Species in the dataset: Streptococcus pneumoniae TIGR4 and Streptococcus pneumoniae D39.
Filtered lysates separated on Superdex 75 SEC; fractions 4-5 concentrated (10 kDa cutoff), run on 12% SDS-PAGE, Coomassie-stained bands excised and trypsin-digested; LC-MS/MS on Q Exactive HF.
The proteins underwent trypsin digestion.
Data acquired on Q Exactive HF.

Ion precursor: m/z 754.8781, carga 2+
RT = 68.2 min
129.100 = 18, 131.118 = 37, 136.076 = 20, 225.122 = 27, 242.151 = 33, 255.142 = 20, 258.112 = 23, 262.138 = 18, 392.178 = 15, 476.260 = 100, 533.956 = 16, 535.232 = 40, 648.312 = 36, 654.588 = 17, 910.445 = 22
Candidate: IQELDYVLSDADK (90%)
PTMs: none
Calculated mass: 1507.7406 Da
Peaks accounted for: 129.100 (y_1-H2O+) | 136.076 (imm(Y)) | 225.122 (b_2-NH3+) | 242.151 (b_2+) | 262.138 (y_2+) | 392.178 (LDY internal) | 535.232 (y_5+) | 648.312 (y_6+) | 910.445 (y_8+)